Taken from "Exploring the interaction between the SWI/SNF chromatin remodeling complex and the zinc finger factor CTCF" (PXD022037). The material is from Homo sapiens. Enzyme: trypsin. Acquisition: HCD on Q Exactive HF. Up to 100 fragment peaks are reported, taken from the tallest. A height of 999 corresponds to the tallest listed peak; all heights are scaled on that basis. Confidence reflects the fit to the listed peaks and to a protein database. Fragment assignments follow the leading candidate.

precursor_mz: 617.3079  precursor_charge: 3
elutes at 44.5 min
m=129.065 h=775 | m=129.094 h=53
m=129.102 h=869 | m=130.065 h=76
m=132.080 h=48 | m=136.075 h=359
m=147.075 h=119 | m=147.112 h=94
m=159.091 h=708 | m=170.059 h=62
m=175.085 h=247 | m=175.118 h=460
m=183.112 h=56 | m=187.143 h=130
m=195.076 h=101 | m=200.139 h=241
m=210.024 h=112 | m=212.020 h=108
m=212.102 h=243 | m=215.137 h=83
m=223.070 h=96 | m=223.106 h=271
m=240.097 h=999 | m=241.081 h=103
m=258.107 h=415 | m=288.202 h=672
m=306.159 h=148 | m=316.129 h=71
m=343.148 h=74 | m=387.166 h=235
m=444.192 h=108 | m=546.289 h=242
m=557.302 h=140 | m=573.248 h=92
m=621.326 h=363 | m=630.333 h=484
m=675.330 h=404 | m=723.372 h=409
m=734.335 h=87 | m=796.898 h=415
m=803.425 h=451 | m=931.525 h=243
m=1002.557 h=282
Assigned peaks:
175.118,y_1
288.202,y_2
546.289,y_4
675.330,y_5
803.425,y_6
931.525,y_7
1002.557,y_8
630.333,y_10++
723.372,y_11++
796.898,y_12++
258.107,b_2
557.302,y_9-NH3++
621.326,y_10-H2O++
240.097,b_2-H2O
241.081,b_2-NH3
387.166,b_3-H2O
573.248,b_4-H2O
200.139,internal AK
316.129,internal WE
159.091,imm(W)
Match: EQFWEQAKKEEELR (firm, 99%)
Elemental formula: C82H124N22O27 | Calculated mass: 1848.9006 Da | Error: +0.7 ppm | Explained intensity: 63% | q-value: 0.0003 | Species: Homo sapiens | Residues whose order the peaks leave open: E1-Q2, E5-Q6